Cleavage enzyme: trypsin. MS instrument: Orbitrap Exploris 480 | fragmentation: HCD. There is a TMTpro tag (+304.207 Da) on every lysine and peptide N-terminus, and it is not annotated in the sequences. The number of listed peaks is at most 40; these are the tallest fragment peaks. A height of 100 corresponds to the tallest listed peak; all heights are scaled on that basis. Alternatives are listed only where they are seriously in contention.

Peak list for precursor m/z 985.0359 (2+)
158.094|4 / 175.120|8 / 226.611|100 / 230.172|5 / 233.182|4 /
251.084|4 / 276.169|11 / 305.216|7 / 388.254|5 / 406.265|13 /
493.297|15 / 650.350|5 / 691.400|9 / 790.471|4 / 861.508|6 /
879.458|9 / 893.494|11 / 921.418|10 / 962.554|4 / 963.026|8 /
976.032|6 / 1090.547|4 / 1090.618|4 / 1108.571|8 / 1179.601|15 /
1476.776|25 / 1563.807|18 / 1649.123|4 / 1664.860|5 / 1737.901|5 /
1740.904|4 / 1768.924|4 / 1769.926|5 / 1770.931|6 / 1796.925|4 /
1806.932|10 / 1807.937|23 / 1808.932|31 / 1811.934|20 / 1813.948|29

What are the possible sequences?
{"TSPTVATQTGASVTSTR": "very strong"}

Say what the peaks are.
mz,ion
158.094,y1-NH3
175.120,y1
276.169,y2
305.216,cleaved tag
406.265,b1
493.297,b2
650.350,y6
691.400,b4
790.471,b5
861.508,b6
879.458,y9
962.554,b7
976.032,parent-H2O^2+
1090.547,y11-H2O
1090.618,b8
1108.571,y11
1179.601,y12
1476.776,y15
1563.807,y16

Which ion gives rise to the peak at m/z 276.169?
The peak at m/z 276.169 comes from y2, that is, the last 2 residues (TR), charge 1+.